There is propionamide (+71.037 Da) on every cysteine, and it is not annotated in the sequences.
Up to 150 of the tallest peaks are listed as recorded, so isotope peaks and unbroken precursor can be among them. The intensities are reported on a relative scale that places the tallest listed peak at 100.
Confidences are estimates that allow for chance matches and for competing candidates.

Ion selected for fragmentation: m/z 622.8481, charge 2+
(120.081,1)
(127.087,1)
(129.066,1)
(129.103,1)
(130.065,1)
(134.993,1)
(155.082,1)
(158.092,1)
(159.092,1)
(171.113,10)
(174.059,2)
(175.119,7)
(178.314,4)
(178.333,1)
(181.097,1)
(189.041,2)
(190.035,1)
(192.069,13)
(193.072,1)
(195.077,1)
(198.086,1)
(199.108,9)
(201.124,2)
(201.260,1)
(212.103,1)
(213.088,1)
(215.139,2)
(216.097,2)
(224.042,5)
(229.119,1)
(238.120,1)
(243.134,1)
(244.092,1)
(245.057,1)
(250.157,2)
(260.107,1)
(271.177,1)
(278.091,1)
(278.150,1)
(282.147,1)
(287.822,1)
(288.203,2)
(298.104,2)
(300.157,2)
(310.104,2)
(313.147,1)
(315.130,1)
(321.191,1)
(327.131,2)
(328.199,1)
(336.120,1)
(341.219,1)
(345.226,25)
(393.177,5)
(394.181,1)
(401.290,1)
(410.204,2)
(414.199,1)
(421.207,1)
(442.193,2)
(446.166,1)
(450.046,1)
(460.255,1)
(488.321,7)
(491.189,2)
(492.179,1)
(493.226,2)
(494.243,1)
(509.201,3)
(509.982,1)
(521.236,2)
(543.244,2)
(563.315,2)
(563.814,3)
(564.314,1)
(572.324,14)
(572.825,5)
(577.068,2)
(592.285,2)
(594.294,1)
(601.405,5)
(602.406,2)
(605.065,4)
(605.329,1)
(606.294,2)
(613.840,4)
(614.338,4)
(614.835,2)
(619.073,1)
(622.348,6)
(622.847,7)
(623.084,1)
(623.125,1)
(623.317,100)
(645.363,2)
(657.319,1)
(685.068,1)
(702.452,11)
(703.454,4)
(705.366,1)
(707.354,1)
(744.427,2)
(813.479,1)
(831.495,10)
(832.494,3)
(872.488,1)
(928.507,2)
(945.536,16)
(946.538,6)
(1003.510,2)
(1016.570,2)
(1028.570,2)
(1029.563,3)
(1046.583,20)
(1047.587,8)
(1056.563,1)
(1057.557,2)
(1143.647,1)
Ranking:
1. TPTNETLSIIR (prob. 99%)
Modifications: none
Bond coverage: 10 of 10
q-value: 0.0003
Precursor neutral mass: 1243.682 Da
Peak annotations:
| m/z | ion |
|---|---|
| 158.092 | y1-NH3 |
| 171.113 | a2 |
| 175.119 | y1 |
| 181.097 | b2-H2O |
| 198.086 | int. TN-H2O |
| 199.108 | b2 |
| 201.124 | int. LS |
| 215.139 | int. TL |
| 216.097 | int. TN |
| 244.092 | int. NE |
| 271.177 | y2-NH3 |
| 282.147 | b3-H2O |
| 288.203 | y2 |
| 300.157 | b3 |
| 401.290 | y3 |
| 414.199 | b4 |
| 442.193 | int. PTNE |
| 488.321 | y4 |
| 543.244 | b5 |
| 563.315 | y10-H2O++ |
| 563.814 | y10-NH3++ |
| 564.314 | y10-NH3++ M+1 |
| 572.324 | y10++ |
| 572.825 | y10++ M+1 |
| 601.405 | y5 |
| 602.406 | y5 M+1 |
| 613.840 | precursor-H2O++ |
| 614.338 | precursor-H2O++ M+1 |
| 614.835 | precursor-H2O++ M+2 |
| 622.847 | precursor++ |
| 702.452 | y6 |
| 703.454 | y6 M+1 |
| 813.479 | y7-H2O |
| 831.495 | y7 |
| 832.494 | y7 M+1 |
| 928.507 | y8-NH3 |
| 945.536 | y8 |
| 946.538 | y8 M+1 |
| 1028.570 | y9-H2O |
| 1029.563 | y9-NH3 |
| 1046.583 | y9 |
| 1047.587 | y9 M+1 |
| 1143.647 | y10 |

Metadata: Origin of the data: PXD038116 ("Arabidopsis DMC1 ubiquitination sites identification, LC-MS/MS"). Conditions of this sample: organism: Arabidopsis thaliana; material: recombinant DMC1 protein purified from Escherichia coli; treatment: in vitro ubiquitination assay. Digestion protease: trypsin. Spectra from Orbitrap Fusion Lumos.